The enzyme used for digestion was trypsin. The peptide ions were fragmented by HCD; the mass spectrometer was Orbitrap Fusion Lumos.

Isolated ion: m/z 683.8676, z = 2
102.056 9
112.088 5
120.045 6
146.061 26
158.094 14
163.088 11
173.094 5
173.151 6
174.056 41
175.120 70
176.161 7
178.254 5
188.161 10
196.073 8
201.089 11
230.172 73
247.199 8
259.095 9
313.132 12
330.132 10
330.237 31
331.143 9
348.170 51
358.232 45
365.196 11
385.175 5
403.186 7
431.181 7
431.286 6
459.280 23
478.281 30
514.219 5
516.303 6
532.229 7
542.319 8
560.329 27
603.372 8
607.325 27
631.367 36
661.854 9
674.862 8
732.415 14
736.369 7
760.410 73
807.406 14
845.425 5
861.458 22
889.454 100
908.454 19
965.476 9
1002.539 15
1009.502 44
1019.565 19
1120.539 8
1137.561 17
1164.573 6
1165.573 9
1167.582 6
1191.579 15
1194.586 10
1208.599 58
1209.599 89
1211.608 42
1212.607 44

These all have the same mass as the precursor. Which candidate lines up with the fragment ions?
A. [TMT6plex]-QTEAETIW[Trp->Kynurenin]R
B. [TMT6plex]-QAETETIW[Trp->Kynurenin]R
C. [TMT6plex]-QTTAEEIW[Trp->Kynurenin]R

Best fit: C
The b and y ion matches total 9 for A, 7 for B and 15 for C.

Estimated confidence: good, 90%
Fragment matches:
immonium E: 102.056
immonium R-NH3: 112.088
y1-NH3: 158.094
int TA: 173.094
y1: 175.120
int AE: 201.089
cleaved tag: 230.172
int EE: 259.095
int AEE: 330.132
a1: 330.237
y2-NH3: 348.170
b1: 358.232
y2: 365.196
int TTAE: 403.186
int TAEE: 431.181
a2: 431.286
b2: 459.280
y3: 478.281
b3-H2O: 542.319
b3: 560.329
a4: 603.372
y4: 607.325
b4: 631.367
prec-H2O++: 674.862
a5: 732.415
y5: 736.369
b5: 760.410
y6: 807.406
a6: 861.458
b6: 889.454
y7: 908.454
b7: 1002.539
y8: 1009.502